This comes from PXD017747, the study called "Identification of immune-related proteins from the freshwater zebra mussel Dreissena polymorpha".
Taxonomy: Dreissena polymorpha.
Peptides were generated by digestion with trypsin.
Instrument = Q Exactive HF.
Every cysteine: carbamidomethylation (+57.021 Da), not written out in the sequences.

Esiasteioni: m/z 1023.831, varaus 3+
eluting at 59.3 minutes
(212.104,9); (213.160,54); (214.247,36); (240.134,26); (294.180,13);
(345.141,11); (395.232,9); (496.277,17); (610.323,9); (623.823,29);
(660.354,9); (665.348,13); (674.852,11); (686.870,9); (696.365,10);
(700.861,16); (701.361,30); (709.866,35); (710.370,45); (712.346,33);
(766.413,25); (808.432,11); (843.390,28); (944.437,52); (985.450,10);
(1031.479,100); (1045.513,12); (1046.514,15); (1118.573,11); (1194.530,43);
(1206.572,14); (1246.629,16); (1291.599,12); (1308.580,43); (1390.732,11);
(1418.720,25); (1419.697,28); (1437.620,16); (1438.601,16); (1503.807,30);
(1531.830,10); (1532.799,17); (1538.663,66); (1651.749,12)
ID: LVEKAEREYQTAITENYSTMSETTFK [confident]
Mods: none; Formula: C133H209N33O48S; Monoisotopic mass: 3068.4648 Da; Matched intensity: 78%; Bonds covered: 15 of 25
Fragment annotation:
(212.104,9) [n/a]; (213.160,54) [b2]; (214.247,36) [n/a]; (240.134,26) [n/a]; (294.180,13) [y2];
(345.141,11) [internal TEN]; (395.232,9) [y3]; (496.277,17) [y4]; (610.323,9) [n/a]; (623.823,29) [b10²⁺];
(660.354,9) [n/a]; (665.348,13) [b11-H2O²⁺]; (674.852,11) [n/a]; (686.870,9) [n/a]; (696.365,10) [n/a];
(700.861,16) [b12-H2O²⁺]; (701.361,30) [b12-NH3²⁺]; (709.866,35) [b12²⁺]; (710.370,45) [b12²⁺ 13C]; (712.346,33) [y6];
(766.413,25) [b13²⁺]; (808.432,11) [b14-NH3²⁺]; (843.390,28) [y7]; (944.437,52) [y8]; (985.450,10) [n/a];
(1031.479,100) [y9]; (1045.513,12) [n/a]; (1046.514,15) [n/a]; (1118.573,11) [b9]; (1194.530,43) [y10];
(1206.572,14) [n/a]; (1246.629,16) [b10]; (1291.599,12) [y22-H2O²⁺]; (1308.580,43) [y11]; (1390.732,11) [a12];
(1418.720,25) [b12]; (1419.697,28) [n/a]; (1437.620,16) [y12]; (1438.601,16) [n/a]; (1503.807,30) [a13];
(1531.830,10) [b13]; (1532.799,17) [n/a]; (1538.663,66) [y13]; (1651.749,12) [y14]